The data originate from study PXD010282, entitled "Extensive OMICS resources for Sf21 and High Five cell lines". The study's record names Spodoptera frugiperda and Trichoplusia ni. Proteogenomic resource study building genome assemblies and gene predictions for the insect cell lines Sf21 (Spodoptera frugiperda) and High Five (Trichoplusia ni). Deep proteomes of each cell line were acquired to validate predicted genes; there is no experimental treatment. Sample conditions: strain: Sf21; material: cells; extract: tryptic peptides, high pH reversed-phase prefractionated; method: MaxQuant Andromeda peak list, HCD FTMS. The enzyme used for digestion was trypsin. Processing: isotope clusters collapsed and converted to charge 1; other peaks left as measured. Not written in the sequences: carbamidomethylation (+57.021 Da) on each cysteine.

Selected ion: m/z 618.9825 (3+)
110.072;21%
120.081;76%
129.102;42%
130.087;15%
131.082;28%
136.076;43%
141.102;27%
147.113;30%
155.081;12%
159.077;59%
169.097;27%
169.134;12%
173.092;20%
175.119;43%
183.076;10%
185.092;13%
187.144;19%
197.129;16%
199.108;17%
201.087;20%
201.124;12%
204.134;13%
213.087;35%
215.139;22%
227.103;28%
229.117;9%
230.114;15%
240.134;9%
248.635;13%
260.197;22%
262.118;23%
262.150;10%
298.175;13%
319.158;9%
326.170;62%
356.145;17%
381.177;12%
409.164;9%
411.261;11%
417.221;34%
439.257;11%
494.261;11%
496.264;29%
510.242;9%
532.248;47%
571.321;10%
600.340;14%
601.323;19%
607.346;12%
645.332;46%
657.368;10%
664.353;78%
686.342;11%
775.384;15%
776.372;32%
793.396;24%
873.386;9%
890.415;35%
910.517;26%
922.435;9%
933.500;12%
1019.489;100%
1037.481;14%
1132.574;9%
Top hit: SAAPAPDLLPEEPAPHSR [confident, 99%]
PTMs: none; Molecular formula: C81H127N23O27; Intensity explained: 42%; Bonds covered: 10 of 17; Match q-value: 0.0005; Specificity: one end was not made by the enzyme; Residues the ladder does not order: S1-A2, P4-L8, P13-A14, P15-H16
Ion assignments:
m/z 110.072: imm(H)
m/z 131.082: a2
m/z 159.077: b2
m/z 175.119: y1
m/z 230.114: b3
m/z 240.134: int. AAP
m/z 248.635: y4^2
m/z 262.150: y2
m/z 326.170: int. PDL
m/z 356.145: int. PEE
m/z 381.177: int. PAPD
m/z 439.257: int. PDLL
m/z 494.261: int. PAPDL
m/z 496.264: y4
m/z 510.242: y9^2
m/z 607.346: int. PAPDLL
m/z 664.353: y6
m/z 775.384: y7-H2O
m/z 776.372: y7-NH3
m/z 793.396: y7
m/z 922.435: y8
m/z 933.500: b10
m/z 1019.489: y9
m/z 1132.574: y10